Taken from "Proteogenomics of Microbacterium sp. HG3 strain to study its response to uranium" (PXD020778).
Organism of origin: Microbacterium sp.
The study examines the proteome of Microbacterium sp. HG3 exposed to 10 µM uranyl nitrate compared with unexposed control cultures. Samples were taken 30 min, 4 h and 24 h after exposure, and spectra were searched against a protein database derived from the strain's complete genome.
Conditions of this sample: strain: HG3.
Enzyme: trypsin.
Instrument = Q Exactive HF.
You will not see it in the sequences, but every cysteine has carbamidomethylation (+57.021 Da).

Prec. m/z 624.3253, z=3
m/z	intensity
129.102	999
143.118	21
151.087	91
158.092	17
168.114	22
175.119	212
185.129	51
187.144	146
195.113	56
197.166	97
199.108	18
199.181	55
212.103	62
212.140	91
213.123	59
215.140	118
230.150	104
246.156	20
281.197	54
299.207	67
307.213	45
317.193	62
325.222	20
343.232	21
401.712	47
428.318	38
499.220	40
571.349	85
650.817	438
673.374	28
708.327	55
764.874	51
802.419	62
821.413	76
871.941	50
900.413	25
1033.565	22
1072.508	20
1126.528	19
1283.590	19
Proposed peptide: KTLIDPNATDEAREAAR (prob. 99%)
Calculated mass: 1869.9545 Da; Explained intensity: 53%; Backbone bonds with an ion: 10 of 16
Interpreted peaks: 650.817 y12 2+; 175.119 y1; 187.144 int. TL-CO; 215.140 int. TL; 230.150 b2; 212.140 b2-H2O; 571.349 b5; 821.413 y15 2+; 212.103 int. PN; 317.193 y3; 802.419 y7; 213.123 b2-NH3; 708.327 y13 2+; 764.874 y14 2+; 871.941 y16 2+; 401.712 y7 2+; 673.374 y6; 900.413 y8-NH3; 343.232 b3; 246.156 y2; 325.222 b3-H2O; 1072.508 y10-NH3; 1283.590 y12-NH3; 158.092 y1-NH3